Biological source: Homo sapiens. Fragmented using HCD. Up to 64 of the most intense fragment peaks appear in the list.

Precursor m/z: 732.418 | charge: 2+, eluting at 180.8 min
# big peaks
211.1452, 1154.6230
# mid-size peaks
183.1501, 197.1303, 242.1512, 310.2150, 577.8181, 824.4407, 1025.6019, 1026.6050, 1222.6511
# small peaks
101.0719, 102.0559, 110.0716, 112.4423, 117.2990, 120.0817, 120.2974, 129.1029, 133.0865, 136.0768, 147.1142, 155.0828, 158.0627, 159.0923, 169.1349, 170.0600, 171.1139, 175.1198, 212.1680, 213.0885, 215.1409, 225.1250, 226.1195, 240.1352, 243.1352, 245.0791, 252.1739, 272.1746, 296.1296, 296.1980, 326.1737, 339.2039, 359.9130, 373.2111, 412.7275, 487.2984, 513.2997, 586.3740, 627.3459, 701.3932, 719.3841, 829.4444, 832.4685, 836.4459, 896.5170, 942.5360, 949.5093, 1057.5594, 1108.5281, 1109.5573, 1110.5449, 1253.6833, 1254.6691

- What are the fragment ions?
  - y1 +R, 175.1198
- y4 +AQL, 487.2984
- y5 +V, 586.3740
- y6 +D, 701.3932
- y7 +Q, 829.4444
- y8 +L, 942.5360
- y9 +D, 1057.5594
- y10 +P, 1154.6230
- y10 2+, 577.8181
- y11 +V, 1253.6833
- y11 2+, 627.3459
- b2 +PL, 211.1452
- b3 +V, 310.2150
- a2, 183.1501
- VP-CO internal, 169.1349
- VA internal, 171.1139
- VP internal, 197.1303
- PD internal, 213.0885
- LQ internal, 242.1512
- PDL internal, 326.1737
- imm. Q, 101.0719

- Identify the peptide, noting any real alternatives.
  1. PLVPDLQDVAQLR	secure

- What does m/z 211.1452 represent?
  m/z 211.1452 is due to b2, that is, the first 2 residues (PL), charge 1+.